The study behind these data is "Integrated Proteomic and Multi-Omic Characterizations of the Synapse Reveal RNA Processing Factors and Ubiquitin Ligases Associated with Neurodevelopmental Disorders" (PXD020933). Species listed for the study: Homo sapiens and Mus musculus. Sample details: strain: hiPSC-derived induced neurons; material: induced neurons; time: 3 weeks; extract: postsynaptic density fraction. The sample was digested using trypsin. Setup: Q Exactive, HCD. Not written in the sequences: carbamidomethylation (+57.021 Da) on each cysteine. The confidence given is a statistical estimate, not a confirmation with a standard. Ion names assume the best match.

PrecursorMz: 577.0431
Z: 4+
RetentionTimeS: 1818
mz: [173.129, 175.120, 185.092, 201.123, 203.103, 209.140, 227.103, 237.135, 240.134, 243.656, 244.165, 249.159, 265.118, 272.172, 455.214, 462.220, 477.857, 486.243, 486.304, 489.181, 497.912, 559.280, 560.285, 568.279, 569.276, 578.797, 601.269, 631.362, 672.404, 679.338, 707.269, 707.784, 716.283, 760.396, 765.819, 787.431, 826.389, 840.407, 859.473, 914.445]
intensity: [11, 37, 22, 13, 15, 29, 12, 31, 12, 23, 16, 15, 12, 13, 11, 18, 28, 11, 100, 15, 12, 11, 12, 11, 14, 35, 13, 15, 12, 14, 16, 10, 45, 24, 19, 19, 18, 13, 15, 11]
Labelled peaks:
175.12  y1
486.30  y4
243.66  y4++
672.40  y6
787.43  y7
237.14  b2
209.14  a2
Proposed sequence: HVFGKPASKENCYDSVPITR, good, 90%
Molecular formula: C101H157N29O31S
Theoretical neutral mass: 2304.1321 Da
Precursor error: +4.8 ppm
Share of listed intensity explained: 32%
Bond coverage: 5 of 19
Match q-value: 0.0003
Source protein: Coronin-2A (CORO2A, Q92828)
Position in protein: 14-33
Organism: Homo sapiens
Neutral mass: 2304.143 Da